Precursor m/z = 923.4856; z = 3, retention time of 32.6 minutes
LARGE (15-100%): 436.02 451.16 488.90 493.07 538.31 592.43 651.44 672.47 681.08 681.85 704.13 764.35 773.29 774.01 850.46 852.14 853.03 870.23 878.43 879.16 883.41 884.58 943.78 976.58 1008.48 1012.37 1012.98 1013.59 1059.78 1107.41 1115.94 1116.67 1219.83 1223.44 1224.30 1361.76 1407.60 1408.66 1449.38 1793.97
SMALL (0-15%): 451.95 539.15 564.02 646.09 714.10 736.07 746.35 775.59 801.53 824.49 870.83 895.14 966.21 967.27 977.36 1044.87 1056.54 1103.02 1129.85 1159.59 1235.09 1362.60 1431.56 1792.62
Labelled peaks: y1 (451.16), y2 (538.31), y3 (651.44), y4 (764.35), y6 (976.58), y6^2 (488.90), y10 (1361.76), y10^2 (681.85), y12^2 (773.29), y14^2 (879.16), y15^2 (943.78), b5 (883.41), b6 (1012.37), b8 (1223.44), b10 (1407.60), b10^2 (704.13), b14 (1792.62), b17^2 (1059.78), b18^2 (1115.94), b19^2 (1159.59), y4-H2O (746.35), y2 iso1 (539.15), b5 iso1 (884.58), b8 iso1 (1224.30), y10 iso1 (1362.60), b10 iso1 (1408.66)
Sequence: [+304.2054]-GC[+57.0215]LTFEPNPSPNSSPDLLSK[+304.2054]
Chance of being right: 0.99
Modified residues: an iTRAQ 8-plex tag on the N-terminus, carbamidomethylation on C2 and an iTRAQ 8-plex tag on K20
Formula: C107[13C]14H194N30[15N]2O39S
Theoretical neutral mass: 2767.4312 Da
Error: +1.4 ppm
Source protein: Sphingoid long chain base kinase 4 (LCB4, Q12246)
Location: 442-461
Order taken from the database: G1-F5, P7-N8, P9-S10, P11-S14, P15-D16

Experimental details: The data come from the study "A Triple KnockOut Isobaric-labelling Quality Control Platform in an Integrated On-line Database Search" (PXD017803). Sample: Saccharomyces cerevisiae. enzyme=trypsin. These are CID spectra. Fragment tolerance: 0.5 m/z.